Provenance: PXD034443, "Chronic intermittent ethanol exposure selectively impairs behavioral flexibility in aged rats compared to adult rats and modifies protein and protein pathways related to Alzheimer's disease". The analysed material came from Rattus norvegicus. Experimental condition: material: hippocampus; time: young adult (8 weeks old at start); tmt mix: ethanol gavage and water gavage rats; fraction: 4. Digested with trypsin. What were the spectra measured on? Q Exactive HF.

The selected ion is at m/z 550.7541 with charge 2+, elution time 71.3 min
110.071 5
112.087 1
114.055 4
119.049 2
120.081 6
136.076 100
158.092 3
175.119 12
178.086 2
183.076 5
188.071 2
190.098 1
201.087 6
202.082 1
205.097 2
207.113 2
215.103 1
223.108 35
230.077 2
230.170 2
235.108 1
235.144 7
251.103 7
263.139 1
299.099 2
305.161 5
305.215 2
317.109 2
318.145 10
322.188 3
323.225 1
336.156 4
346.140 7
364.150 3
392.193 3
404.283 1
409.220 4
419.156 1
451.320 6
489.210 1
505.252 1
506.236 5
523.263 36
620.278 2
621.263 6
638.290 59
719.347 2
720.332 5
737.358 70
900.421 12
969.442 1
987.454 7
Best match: (+42.01)-ASYVDNSFR, firm
Mods: acetylation on the N-terminus
Calculated mass: 1099.4934 Da
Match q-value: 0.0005
Taxon: Rattus norvegicus
Neutral mass: 1099.494 Da
Residues whose order the peaks leave open: none
Assigned peaks:
ion	m/z
Y immonium	136.076
y6	737.358
y5	638.290
y4	523.263
internal SY-CO	223.108
y7	900.421
y1	175.119
b3-H2O	346.140
y8	987.454
internal YV-CO	235.144
internal SY	251.103
y5-NH3	621.263
F immonium	120.081
b2	201.087
y4-NH3	506.236
y6-NH3	720.332
b2-H2O	183.076
y2-NH3	305.161
y3	409.220
a3	336.156
b1	114.055
y1-NH3	158.092
y2	322.188
b3	364.150
y3-NH3	392.193
y6-H2O	719.347
internal DNS-H2O	299.099
internal DN	230.077
internal DNS	317.109
y5-H2O	620.278
internal SF-CO	207.113
internal YV	263.139
y8-H2O	969.442
internal SF	235.108
y4-H2O	505.252
internal VD	215.103
internal NS	202.082
R-NH3 immonium	112.087